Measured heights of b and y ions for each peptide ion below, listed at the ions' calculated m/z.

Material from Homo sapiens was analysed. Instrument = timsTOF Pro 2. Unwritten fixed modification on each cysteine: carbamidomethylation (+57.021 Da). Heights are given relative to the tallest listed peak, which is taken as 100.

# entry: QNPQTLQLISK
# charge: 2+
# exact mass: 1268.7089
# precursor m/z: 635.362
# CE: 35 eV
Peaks
234.145  72 = y2;
340.162  24 = b3;
347.229  37 = y3;
460.313  62 = y4;
569.268  57 = b5;
588.372  28 = y5;
701.456  36 = y6;
802.503  50 = y7;
810.410  34 = b7;
923.495  41 = b8;
930.562  66 = y8;
1027.615  100 = y9;
1141.658  25 = y10

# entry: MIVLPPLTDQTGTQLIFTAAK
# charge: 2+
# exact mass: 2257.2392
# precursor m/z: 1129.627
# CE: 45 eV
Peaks
344.200  100 = b3;
554.337  63 = b5;
980.549  37 = b9;
1049.599  48 = y10;
1393.732  88 = y13

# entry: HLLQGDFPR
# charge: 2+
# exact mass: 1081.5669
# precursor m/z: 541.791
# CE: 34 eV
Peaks
251.150  46 = b2;
272.172  30 = y2;
364.234  45 = b3;
419.240  100 = y3;
534.267  19 = y4;
591.289  23 = y5;
719.347  18 = y6;
811.410  27 = b7;
832.431  38 = y7;
945.515  11 = y8